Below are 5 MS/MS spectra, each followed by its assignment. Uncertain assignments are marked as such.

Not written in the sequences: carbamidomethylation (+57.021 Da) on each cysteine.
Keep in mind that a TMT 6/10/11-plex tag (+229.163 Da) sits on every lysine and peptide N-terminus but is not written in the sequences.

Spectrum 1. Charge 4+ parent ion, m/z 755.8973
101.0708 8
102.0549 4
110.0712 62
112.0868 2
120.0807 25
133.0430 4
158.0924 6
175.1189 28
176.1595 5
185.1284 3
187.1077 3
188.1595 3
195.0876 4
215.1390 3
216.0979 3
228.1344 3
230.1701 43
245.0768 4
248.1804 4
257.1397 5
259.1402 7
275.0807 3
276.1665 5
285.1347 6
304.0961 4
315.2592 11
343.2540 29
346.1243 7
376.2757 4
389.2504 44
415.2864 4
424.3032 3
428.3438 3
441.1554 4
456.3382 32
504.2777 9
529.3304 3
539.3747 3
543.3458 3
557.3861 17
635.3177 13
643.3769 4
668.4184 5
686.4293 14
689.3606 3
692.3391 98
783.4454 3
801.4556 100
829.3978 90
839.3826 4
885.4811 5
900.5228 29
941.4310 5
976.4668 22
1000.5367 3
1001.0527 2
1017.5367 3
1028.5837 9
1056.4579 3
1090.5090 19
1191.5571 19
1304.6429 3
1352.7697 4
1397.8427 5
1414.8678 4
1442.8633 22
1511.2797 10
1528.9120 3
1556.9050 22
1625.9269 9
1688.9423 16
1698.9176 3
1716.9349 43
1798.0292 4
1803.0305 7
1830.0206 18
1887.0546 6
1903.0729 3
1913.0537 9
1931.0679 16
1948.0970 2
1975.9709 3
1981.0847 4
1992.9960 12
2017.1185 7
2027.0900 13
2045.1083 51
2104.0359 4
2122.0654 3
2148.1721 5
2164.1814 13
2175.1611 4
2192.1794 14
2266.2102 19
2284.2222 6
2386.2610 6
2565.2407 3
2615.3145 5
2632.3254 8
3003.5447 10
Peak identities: 101.0708 -> Q immonium; 102.0549 -> E immonium; 110.0712 -> H immonium; 112.0868 -> R-NH3 immonium; 120.0807 -> F immonium; 133.0430 -> C(cam) immonium; 158.0924 -> y1-NH3; 175.1189 -> y1; 195.0876 -> int(HG); 215.1390 -> int(IT); 216.0979 -> int(TN); 228.1344 -> int(VQ); 230.1701 -> tag ion; 245.0768 -> int(ED); 257.1397 -> int(FH-CO); 259.1402 -> y2-NH3; 275.0807 -> int(NC); 276.1665 -> y2; 285.1347 -> int(FH); 304.0961 -> int(GMD); 315.2592 -> a1; 343.2540 -> b1; 346.1243 -> int(TED); 389.2504 -> y3; 415.2864 -> int(GK); 428.3438 -> a2; 441.1554 -> int(HGMD); 456.3382 -> b2; 504.2777 -> y4; 529.3304 -> int(GKN); 539.3747 -> b3-H2O; 543.3458 -> int(QGK); 557.3861 -> b3; 635.3177 -> y5; 668.4184 -> b4-H2O; 686.4293 -> b4; 689.3606 -> int(GKNC); 692.3391 -> y6; 783.4454 -> b5-H2O; 801.4556 -> b5; 829.3978 -> y7; 900.5228 -> b6; 976.4668 -> y8; 1028.5837 -> b7; 1090.5090 -> y9; 1191.5571 -> y10; 1304.6429 -> y11; 1414.8678 -> a9; 1442.8633 -> b9; 1528.9120 -> a10; 1556.9050 -> b10; 1688.9423 -> a11; 1698.9176 -> b11-H2O; 1716.9349 -> b11; 1830.0206 -> b12; 1903.0729 -> a13; 1913.0537 -> b13-H2O; 1931.0679 -> b13; 1975.9709 -> y15-NH3; 1992.9960 -> y15; 2017.1185 -> a14; 2027.0900 -> b14-H2O; 2045.1083 -> b14; 2104.0359 -> y16-NH3; 2164.1814 -> a15; 2175.1611 -> b15-NH3; 2192.1794 -> b15; 2386.2610 -> b17; 2565.2407 -> y20; 2615.3145 -> b19-NH3; 2632.3254 -> b19
Ranking: {"LITEDVQGKNCLTNFHGMDLTR": "confident, 99%"}

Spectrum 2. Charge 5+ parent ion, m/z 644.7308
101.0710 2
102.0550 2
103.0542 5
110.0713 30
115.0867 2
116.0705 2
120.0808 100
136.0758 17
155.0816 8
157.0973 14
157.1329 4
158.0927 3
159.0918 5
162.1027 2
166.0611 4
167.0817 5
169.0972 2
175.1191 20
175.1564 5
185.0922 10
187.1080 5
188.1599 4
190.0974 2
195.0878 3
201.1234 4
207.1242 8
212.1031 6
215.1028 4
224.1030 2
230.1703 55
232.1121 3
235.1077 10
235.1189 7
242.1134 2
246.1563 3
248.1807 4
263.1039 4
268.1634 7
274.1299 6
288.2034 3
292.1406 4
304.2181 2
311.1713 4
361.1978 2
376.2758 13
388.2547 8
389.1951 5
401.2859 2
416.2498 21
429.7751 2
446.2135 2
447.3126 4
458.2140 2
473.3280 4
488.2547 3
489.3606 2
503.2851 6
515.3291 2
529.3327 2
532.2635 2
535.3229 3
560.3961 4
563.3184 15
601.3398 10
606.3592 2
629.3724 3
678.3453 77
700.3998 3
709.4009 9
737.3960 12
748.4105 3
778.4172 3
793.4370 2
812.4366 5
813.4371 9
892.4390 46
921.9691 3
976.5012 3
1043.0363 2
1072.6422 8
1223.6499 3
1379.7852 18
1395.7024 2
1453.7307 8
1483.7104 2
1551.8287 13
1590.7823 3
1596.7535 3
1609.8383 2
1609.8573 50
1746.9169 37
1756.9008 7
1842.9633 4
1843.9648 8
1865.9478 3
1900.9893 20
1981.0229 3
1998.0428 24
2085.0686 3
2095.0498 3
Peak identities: 102.0550 -> E immonium; 110.0713 -> H immonium; 120.0808 -> F immonium; 136.0758 -> Y immonium; 155.0816 -> int(PG); 157.0973 -> int(PS-CO); 158.0927 -> y1-NH3; 159.0918 -> W immonium; 167.0817 -> int(PS-H2O); 175.1191 -> y1; 185.0922 -> int(PS); 187.1080 -> int(DV-CO); 195.0878 -> int(HG); 207.1242 -> int(PH-CO); 215.1028 -> int(DV); 224.1030 -> int(SPG-H2O); 230.1703 -> tag ion; 235.1077 -> int(FD-CO); 235.1189 -> int(PH); 242.1134 -> int(SPG); 263.1039 -> int(FD); 288.2034 -> y2; 292.1406 -> int(GPH); 388.2547 -> a1; 389.1951 -> int(PGPH); 401.2859 -> y3; 416.2498 -> b1; 446.2135 -> int(PGPHG); 515.3291 -> y4; 535.3229 -> a2; 563.3184 -> b2; 629.3724 -> y5; 678.3453 -> b3; 892.4390 -> b5; 1379.7852 -> y9; 1551.8287 -> y11; 1842.9633 -> y14; 1843.9648 -> y14 13C
Ranking: {"WFDVDFPSPGPHGGDKETYNNIIR": "confident, 99%"}

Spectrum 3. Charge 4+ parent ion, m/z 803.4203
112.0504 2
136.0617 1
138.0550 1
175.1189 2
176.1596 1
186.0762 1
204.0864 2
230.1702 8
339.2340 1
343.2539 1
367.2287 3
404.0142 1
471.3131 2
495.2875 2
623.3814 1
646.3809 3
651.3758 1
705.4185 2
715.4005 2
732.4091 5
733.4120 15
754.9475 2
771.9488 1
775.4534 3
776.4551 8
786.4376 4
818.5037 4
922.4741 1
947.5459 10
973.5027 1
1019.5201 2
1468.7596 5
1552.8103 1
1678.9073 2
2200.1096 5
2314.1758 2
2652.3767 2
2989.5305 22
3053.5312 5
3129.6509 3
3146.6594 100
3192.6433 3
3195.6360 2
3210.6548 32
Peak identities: 175.1189 -> y1; 230.1702 -> tag ion; 339.2340 -> a1; 367.2287 -> b1; 495.2875 -> b2; 623.3814 -> a4; 651.3758 -> b4; 818.5037 -> y5; 947.5459 -> y6; 1468.7596 -> y11; 1678.9073 -> b12-CH4SO; 2200.1096 -> b17-CH4SO; 2314.1758 -> y17; 2652.3767 -> y21-CH4SO; 3210.6548 -> precursor
Ranking: {"HQGVM[+15.9949]VGMGQKDSYVGDEAQSKR": "likely, 75%", "HQGVMVGM[+15.9949]GQKDSYVGDEAQSKR": "unlikely, 15%"}

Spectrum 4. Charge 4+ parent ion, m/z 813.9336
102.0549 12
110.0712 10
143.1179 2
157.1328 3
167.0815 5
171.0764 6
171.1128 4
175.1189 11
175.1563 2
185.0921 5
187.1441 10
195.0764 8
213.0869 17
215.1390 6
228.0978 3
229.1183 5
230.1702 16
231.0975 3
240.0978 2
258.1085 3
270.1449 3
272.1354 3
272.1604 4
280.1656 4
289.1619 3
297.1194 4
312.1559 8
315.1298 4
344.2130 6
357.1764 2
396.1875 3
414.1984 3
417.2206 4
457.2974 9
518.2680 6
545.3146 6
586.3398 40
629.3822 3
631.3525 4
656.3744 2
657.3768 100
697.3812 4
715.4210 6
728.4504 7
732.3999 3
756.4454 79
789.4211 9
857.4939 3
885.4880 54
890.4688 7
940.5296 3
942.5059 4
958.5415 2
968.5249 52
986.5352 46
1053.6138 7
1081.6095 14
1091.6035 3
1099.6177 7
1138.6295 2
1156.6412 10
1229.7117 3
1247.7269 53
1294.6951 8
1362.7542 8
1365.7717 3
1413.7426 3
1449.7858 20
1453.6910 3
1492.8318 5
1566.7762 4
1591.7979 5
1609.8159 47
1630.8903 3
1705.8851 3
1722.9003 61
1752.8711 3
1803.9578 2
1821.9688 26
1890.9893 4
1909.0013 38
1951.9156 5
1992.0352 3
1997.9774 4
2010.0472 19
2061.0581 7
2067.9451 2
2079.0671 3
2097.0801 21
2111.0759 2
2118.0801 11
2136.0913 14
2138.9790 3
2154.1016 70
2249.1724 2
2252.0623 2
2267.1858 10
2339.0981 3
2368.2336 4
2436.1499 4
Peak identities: 102.0549 -> E immonium; 143.1179 -> int(AV-CO); 171.1128 -> int(AV); 175.1189 -> y1; 187.1441 -> int(TL-CO); 213.0869 -> int(ET-H2O); 215.1390 -> int(TL); 229.1183 -> int(VE); 230.1702 -> tag ion; 231.0975 -> int(ET); 272.1354 -> y2-NH3; 272.1604 -> int(TLG); 289.1619 -> y2; 344.2130 -> b1; 417.2206 -> y3; 457.2974 -> b2; 518.2680 -> y4; 586.3398 -> b3; 629.3822 -> a4; 631.3525 -> y5; 657.3768 -> b4; 728.4504 -> a5; 732.3999 -> y6; 756.4454 -> b5; 789.4211 -> y7; 857.4939 -> a6; 885.4880 -> b6; 890.4688 -> y8; 958.5415 -> a7; 968.5249 -> b7-H2O; 986.5352 -> b7; 1081.6095 -> b8-H2O; 1099.6177 -> b8; 1138.6295 -> b9-H2O; 1156.6412 -> b9; 1229.7117 -> y9-H2O; 1247.7269 -> y9; 1362.7542 -> y10; 1413.7426 -> b12-H2O; 1449.7858 -> y11; 1591.7979 -> y12-H2O; 1609.8159 -> y12; 1705.8851 -> y13-NH3; 1722.9003 -> y13; 1821.9688 -> y14; 1909.0013 -> y15; 1992.0352 -> y16-H2O; 2010.0472 -> y16; 2079.0671 -> y17-H2O; 2097.0801 -> y17; 2136.0913 -> y18-H2O; 2154.1016 -> y18; 2249.1724 -> y19-H2O; 2267.1858 -> y19; 2368.2336 -> y20
Ranking: {"NLEAVETLGSTSVICSDKTGTLTQNR": "confident, 99%"}

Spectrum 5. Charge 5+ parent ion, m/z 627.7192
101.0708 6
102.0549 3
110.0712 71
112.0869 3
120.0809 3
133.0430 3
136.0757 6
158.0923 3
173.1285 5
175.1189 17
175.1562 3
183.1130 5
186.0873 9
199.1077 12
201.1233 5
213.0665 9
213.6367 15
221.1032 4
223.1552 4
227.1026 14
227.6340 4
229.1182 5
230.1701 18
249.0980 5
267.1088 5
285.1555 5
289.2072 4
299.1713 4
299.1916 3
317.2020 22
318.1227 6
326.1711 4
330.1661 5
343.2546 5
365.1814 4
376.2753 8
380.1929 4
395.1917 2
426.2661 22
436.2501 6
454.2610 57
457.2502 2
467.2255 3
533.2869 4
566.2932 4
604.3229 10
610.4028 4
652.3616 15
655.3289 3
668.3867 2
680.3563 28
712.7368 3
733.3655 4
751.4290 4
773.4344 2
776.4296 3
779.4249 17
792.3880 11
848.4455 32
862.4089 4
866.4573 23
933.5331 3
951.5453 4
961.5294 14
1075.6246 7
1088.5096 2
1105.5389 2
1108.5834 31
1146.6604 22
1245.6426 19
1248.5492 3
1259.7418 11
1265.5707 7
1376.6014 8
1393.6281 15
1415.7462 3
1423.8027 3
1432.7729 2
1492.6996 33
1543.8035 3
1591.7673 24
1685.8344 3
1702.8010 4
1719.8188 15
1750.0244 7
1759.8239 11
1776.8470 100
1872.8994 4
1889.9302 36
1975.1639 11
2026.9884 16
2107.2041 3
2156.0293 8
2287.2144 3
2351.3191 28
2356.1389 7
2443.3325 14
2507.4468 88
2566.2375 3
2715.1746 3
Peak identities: 101.0708 -> Q immonium; 102.0549 -> E immonium; 110.0712 -> H immonium; 112.0869 -> R-NH3 immonium; 133.0430 -> C(cam) immonium; 158.0923 -> y1-NH3; 173.1285 -> int(SI-CO); 175.1189 -> y1; 183.1130 -> int(SI-H2O); 186.0873 -> int(GQ); 199.1077 -> int(PE-CO); 201.1233 -> int(SI); 227.1026 -> int(PE); 227.6340 -> b2^2+; 229.1182 -> int(EV); 230.1701 -> tag ion; 249.0980 -> int(EH-H2O); 267.1088 -> int(EH); 285.1555 -> int(GQV); 289.2072 -> a1; 299.1713 -> int(LGQ); 317.2020 -> b1; 318.1227 -> y2-NH3; 326.1711 -> int(PEV); 330.1661 -> int(SIE); 380.1929 -> int(IEH); 426.2661 -> a2; 436.2501 -> b2-H2O; 454.2610 -> b2; 467.2255 -> int(SIEH); 604.3229 -> y5; 652.3616 -> a4; 655.3289 -> int(PEVSIE); 680.3563 -> b4; 733.3655 -> y6; 751.4290 -> a5; 779.4249 -> b5; 848.4455 -> b6-H2O; 862.4089 -> y7; 866.4573 -> b6; 961.5294 -> b7-H2O; 1088.5096 -> y9-NH3; 1105.5389 -> y9; 1108.5834 -> b8; 1245.6426 -> b9; 1248.5492 -> y10-NH3; 1265.5707 -> y10; 1376.6014 -> y11-NH3; 1393.6281 -> y11; 1415.7462 -> b11; 1492.6996 -> y12; 1543.8035 -> b12; 1591.7673 -> y13; 1702.8010 -> y14-NH3; 1719.8188 -> y14; 1759.8239 -> y15-NH3; 1776.8470 -> y15; 1872.8994 -> y16-NH3; 1889.9302 -> y16; 2026.9884 -> y17; 2156.0293 -> y18; 2356.1389 -> y20; 2566.2375 -> y22-H2O
Ranking: {"SHPEVSIEHLGQVVQCSREEGLVCR": "confident, 99%"}

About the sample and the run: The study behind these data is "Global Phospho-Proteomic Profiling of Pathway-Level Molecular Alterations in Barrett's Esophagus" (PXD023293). Taxon: Homo sapiens. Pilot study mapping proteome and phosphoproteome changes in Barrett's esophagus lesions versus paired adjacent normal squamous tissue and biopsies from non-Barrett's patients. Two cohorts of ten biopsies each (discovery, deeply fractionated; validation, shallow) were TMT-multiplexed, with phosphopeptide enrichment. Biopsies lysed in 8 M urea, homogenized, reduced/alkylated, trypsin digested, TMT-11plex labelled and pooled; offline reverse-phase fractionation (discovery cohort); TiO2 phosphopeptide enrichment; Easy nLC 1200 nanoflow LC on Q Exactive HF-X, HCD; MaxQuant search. Peptides were generated by digestion with trypsin. MS used: Q Exactive HF-X. Fragment peaks have been charge-reduced to 1+ wherever their charge could be determined.